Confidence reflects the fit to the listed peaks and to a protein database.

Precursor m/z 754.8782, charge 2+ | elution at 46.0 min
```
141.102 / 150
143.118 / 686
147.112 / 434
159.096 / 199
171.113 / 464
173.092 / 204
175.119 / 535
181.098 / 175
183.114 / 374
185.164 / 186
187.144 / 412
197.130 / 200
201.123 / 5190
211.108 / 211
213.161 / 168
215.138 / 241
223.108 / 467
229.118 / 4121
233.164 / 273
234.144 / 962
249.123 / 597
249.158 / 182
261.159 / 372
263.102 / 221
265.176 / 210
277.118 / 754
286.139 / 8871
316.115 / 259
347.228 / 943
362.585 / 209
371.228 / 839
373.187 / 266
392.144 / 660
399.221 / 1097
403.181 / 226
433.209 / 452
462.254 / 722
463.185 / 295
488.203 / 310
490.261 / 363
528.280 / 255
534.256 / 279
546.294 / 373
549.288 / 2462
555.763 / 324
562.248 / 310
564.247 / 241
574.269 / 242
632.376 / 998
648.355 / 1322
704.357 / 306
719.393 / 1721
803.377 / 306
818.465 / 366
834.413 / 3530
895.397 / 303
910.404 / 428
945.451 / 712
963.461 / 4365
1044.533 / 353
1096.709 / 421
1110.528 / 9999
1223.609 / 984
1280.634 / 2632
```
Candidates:
1. DLGLFEDAVSDLSK - 0.99
PTMs: none
Monoisotopic mass: 1507.7406 Da
Mass error: +0.8 ppm
Cleavages seen: 12 of 13
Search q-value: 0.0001
Residues whose order the peaks leave open: D1-L2
Peaks accounted for: 147.112 (y1) | 234.144 (y2) | 347.228 (y3) | 462.254 (y4) | 549.288 (y5) | 648.355 (y6) | 719.393 (y7) | 834.413 (y8) | 963.461 (y9) | 1110.528 (y10) | 555.763 (y10^2) | 1223.609 (y11) | 1280.634 (y12) | 229.118 (b2) | 286.139 (b3) | 399.221 (b4) | 546.294 (b5) | 945.451 (y9-18) | 211.108 (b2-18) | 528.280 (b5-18) | 201.123 (a2) | 371.228 (a4) | 143.118 (int. LG-28) | 171.113 (int. LG) | 233.164 (int. LF-28) | 249.123 (int. FE-28) | 261.159 (int. LF) | 277.118 (int. FE) | 316.115 (int. EDA) | 392.144 (int. FED) | 403.181 (int. SDLS) | 463.185 (int. FEDA)

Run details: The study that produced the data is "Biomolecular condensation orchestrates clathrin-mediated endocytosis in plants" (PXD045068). This one is from Arabidopsis thaliana. Digestion of the proteins employed trypsin. The data come from Q Exactive.